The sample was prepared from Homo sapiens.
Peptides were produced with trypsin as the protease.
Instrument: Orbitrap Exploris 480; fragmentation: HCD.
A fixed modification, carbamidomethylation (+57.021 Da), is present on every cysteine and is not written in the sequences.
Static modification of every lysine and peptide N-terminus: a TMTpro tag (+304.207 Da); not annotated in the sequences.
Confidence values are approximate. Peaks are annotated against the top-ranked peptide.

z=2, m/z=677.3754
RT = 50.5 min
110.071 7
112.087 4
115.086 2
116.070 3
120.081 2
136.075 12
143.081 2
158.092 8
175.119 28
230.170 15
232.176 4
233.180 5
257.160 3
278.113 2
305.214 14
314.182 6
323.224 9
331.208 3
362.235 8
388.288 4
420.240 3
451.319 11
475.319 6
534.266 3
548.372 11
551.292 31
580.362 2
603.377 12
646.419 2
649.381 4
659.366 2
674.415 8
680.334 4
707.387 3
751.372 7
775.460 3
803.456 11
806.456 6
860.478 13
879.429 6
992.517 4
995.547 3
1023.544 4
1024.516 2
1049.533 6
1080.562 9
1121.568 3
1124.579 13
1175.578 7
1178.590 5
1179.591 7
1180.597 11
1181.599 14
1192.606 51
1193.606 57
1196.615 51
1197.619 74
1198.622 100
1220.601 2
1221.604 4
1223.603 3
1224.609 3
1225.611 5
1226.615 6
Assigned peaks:
175.119,y1
331.208,y3
551.292,y5
680.334,y6
751.372,y7
879.429,y8
992.517,y9
362.235,b1
475.319,b2
603.377,b3
674.415,b4
803.456,b5
860.478,b6
1023.544,b7
1080.562,b8
158.092,y1-NH3
257.160,y2-NH3
314.182,y3-NH3
534.266,y5-NH3
646.419,a4
775.460,a5
995.547,a7
278.113,int(GYG)
112.087,imm(R-NH3)
136.075,imm(Y)
305.214,cleaved tag
Top hit: GLQAQ[Deamidated]GYGVR (very strong)
Calculated monoisotopic mass: 1352.7373 Da
Precursor mass error: -0.8 ppm
Share of listed intensity explained: 29%
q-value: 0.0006
Order taken from the database: none